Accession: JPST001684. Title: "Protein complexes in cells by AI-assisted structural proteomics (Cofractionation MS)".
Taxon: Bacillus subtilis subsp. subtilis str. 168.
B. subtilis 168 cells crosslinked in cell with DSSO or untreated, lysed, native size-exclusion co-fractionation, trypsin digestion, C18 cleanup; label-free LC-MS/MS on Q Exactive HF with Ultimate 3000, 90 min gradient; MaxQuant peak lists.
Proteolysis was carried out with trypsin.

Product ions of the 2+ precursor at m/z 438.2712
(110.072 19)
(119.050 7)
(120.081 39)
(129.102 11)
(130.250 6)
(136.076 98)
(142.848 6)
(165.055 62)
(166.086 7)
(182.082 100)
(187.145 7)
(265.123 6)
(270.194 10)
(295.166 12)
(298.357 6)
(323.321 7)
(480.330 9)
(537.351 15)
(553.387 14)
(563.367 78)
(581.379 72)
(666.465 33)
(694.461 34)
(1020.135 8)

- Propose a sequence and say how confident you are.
  RLPLTLY
Estimated confidence: good
Other possibilities: none

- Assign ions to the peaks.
  - y1, 182.082
- imm(Y), 136.076
- b5-H2O, 563.367
- b5, 581.379
- b6, 694.461
- a6, 666.465
- a5, 553.387
- y2, 295.166
- b2, 270.194
- b4, 480.330

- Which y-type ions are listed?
  y1 and y2.

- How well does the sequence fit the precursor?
  theoretical_mz=438.2711; error=+0.2 ppm.